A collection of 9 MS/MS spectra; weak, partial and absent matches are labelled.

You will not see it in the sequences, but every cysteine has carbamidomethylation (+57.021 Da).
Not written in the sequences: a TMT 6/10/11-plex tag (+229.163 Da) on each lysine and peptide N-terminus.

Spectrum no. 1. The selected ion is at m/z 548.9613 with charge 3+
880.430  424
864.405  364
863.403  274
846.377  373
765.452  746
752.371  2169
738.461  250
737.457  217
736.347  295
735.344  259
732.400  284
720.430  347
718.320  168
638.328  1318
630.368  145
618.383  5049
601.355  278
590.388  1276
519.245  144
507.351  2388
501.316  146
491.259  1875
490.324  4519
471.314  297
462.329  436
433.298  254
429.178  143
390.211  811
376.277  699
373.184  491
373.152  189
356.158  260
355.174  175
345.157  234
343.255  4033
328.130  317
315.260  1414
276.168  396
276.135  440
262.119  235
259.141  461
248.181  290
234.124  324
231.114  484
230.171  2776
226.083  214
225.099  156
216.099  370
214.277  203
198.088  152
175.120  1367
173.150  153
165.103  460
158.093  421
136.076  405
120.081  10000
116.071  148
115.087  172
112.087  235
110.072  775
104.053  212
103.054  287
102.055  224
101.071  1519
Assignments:
175.12: y1 +R
276.17: y2 +T
390.21: y3 +N
491.26: y4 +T
638.33: y5 +F
752.37: y6 +N
880.43: y7 +Q
343.26: b1 +I
490.32: b2 +F
618.38: b3 +Q
765.45: b4 +F
158.09: y1-17
259.14: y2-17
373.18: y3-17
735.34: y6-17
863.40: y7-17
601.36: b3-17
315.26: a1
462.33: a2
590.39: a3
737.46: a4
198.09: int TN-18
216.10: int TN
234.12: int NF-28
262.12: int NF
276.14: int FQ
101.07: immonium Q
112.09: immonium R-17
120.08: immonium F
230.17: cleaved tag
Candidate: IFQFQNFTNTR (99%)
Modifications: only the fixed ones | Mass error: -0.1 ppm | Explained intensity: 79%

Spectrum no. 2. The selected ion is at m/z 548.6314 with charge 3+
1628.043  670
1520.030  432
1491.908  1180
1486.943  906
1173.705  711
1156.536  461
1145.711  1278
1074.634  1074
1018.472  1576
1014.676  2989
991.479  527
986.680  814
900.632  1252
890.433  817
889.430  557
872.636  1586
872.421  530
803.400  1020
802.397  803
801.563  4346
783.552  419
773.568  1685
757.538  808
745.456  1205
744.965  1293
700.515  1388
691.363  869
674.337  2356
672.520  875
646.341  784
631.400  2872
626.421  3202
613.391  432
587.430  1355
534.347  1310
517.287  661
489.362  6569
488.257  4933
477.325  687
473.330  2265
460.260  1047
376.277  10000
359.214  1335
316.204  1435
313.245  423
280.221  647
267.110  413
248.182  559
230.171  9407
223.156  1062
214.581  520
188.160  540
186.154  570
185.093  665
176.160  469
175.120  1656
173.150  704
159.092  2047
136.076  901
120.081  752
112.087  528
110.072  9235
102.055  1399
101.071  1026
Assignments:
376.28: y1 +K
489.36: y2 +I
626.42: y3 +H
359.21: b1 +E
488.26: b2 +E
674.34: b3 +W
802.40: b4 +Q
889.43: b5 +S
1018.47: b6 +E
460.26: a2
646.34: a3
267.11: int EH
101.07: immonium Q
102.06: immonium E
110.07: immonium H
159.09: immonium W
230.17: cleaved tag
Candidate: EEWQSEHIK (99%)
Modifications: only the fixed ones | Mass error: +0.2 ppm | Explained intensity: 53%

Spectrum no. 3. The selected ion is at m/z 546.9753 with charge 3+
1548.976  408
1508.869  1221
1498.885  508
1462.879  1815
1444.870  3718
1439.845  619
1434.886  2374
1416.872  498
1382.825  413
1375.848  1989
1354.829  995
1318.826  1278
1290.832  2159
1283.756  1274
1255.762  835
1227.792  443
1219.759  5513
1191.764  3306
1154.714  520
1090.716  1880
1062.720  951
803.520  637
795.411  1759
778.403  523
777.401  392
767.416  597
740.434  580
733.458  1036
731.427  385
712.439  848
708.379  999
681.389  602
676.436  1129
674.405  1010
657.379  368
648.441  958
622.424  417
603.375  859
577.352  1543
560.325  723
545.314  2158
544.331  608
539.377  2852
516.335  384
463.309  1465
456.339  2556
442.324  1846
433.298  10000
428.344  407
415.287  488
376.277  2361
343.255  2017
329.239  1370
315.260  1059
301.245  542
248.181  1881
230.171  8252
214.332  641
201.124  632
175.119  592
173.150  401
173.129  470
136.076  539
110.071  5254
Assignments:
376.28: y1 +K
463.31: y2 +S
577.35: y3 +N
674.41: y4 +P
731.43: y5 +G
343.26: b1 +L
545.31: b3 +SD
708.38: b4 +Y
795.41: b5 +S
560.33: y3-17
657.38: y4-17
777.40: b5-18
315.26: a1
767.42: a5
136.08: immonium Y
230.17: cleaved tag
Candidate: LSDYSIGPNSK (99%)
Modifications: only the fixed ones | Mass error: +0.6 ppm | Explained intensity: 26%

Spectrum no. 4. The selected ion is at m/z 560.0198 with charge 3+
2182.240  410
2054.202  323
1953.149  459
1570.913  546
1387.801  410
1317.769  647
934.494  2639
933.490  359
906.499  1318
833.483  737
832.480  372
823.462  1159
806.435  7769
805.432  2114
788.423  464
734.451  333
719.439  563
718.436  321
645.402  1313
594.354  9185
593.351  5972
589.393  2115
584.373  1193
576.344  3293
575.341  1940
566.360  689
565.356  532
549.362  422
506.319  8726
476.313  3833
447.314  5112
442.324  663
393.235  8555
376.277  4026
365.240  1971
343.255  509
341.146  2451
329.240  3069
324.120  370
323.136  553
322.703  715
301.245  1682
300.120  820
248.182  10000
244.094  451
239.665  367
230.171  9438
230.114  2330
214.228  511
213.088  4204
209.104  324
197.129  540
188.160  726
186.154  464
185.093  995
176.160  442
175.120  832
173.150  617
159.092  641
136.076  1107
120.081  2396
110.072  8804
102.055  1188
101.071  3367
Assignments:
175.12: y1 +R
343.26: b1 +L
322.70: y3-17(2+)
566.36: y7-18(2+)
1317.77: y8-18
102.06: immonium E
136.08: immonium Y
159.09: immonium W
230.17: cleaved tag
Candidate: LWYVLLKER (40%)

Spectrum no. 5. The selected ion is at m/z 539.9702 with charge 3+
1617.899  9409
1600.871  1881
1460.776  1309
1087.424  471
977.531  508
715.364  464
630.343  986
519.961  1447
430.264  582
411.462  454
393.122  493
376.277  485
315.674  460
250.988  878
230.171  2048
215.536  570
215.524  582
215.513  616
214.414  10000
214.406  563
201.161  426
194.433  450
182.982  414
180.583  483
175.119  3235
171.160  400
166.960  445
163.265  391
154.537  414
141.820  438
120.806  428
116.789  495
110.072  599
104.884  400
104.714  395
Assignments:
175.12: y1 +R
430.26: y5(2+)
630.34: b3 +RED
315.67: b3(2+)
1617.90: parent
230.17: cleaved tag
Candidate: REDEPKTER (90%)
Modifications: only the fixed ones | Mass error: -0.0 ppm | Explained intensity: 38%

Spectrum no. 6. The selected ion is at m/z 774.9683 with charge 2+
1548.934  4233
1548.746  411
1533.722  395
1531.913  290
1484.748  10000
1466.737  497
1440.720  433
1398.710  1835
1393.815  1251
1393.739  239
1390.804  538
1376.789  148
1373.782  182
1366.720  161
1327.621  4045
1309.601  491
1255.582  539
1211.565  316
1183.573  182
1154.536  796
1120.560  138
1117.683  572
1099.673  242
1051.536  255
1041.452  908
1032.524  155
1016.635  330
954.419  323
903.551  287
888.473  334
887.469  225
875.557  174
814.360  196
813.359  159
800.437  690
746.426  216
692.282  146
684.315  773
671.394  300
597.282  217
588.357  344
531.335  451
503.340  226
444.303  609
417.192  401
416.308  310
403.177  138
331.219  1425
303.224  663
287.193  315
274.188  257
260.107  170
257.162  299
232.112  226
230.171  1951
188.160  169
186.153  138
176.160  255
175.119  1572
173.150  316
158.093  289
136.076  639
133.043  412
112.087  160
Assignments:
175.12: y1 +R
903.55: b4
1016.64: b5 +I
1117.68: b6 +T
158.09: y1-17
887.47: y8-18
888.47: y8-17
1099.67: b6-18
875.56: a4
1548.93: parent
112.09: immonium R-17
133.04: immonium C(cam)
230.17: cleaved tag
Candidate: KGCVITISGR (90%)
Modifications: only the fixed ones | Mass error: -0.2 ppm | Explained intensity: 24%

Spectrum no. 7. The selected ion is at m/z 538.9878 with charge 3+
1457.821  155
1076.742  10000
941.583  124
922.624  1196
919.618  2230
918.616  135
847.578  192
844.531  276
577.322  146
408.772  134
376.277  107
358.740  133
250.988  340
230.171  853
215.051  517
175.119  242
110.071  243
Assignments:
175.12: y1 +R
577.32: y5
358.74: b2(2+) +EK
844.53: b3 +Q
941.58: b4 +P
110.07: immonium H
230.17: cleaved tag
Candidate: EKQPPPPAHR (90%)
Modifications: only the fixed ones | Mass error: +0.5 ppm | Explained intensity: 12%

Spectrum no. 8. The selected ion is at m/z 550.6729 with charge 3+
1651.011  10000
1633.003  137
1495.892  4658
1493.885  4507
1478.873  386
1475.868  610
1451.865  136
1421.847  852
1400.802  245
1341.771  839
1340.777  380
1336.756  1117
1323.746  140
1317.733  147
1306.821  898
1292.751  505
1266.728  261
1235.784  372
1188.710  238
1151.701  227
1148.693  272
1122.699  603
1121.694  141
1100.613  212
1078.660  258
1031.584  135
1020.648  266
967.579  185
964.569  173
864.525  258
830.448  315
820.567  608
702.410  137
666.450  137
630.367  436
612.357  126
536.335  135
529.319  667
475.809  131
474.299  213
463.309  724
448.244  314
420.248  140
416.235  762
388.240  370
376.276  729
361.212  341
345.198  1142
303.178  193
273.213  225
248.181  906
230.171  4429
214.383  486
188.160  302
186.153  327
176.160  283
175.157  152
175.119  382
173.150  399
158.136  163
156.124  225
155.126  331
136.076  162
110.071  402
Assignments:
376.28: y1 +K
463.31: y2 +S
820.57: y3 +K
1020.65: y5 +AE
1121.69: y6 +T
345.20: b1 +D
416.24: b2 +A
529.32: b3 +L
630.37: b4 +T
830.45: b6 +AE
612.36: b4-18
388.24: a2
230.17: cleaved tag
Candidate: DALTAEKSK (90%)
Modifications: only the fixed ones | Mass error: +0.0 ppm | Explained intensity: 23%

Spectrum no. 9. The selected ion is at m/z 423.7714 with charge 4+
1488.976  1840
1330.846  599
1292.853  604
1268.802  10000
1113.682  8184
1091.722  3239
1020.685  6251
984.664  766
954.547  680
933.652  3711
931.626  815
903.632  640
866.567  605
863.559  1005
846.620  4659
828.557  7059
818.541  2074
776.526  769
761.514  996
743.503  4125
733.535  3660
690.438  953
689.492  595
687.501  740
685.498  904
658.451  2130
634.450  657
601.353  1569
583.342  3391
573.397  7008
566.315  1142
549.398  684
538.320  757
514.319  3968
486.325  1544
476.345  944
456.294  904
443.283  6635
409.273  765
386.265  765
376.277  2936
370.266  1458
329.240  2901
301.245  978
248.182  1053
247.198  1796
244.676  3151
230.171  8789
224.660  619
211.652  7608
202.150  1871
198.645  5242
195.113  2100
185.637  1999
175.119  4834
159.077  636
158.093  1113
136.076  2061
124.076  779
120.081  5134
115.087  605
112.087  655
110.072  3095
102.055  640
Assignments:
376.28: y1 +K
733.54: y2 +K
846.62: y3 +L
933.65: y4 +S
1020.69: y5 +S
1091.72: y6 +A
329.24: b1 +V
443.28: b2 +N
514.32: b3 +A
601.35: b4 +S
583.34: b4-18
301.25: a1
486.33: a3
230.17: cleaved tag
Candidate: VNASASSLKK (99%)
Modifications: only the fixed ones | Mass error: +0.9 ppm | Explained intensity: 34%

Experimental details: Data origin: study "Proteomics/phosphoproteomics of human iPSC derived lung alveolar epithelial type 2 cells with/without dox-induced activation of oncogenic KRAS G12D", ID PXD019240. Material from Homo sapiens was analysed. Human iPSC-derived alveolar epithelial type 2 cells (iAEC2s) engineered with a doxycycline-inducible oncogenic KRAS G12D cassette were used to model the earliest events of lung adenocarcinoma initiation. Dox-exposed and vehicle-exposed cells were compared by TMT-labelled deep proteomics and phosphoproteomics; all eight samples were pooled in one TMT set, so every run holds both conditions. enzyme=trypsin. These spectra were measured on Q Exactive HF-X. These are deconvoluted peaks, so an ion of higher charge, the precursor included, can appear at its 1+ m/z.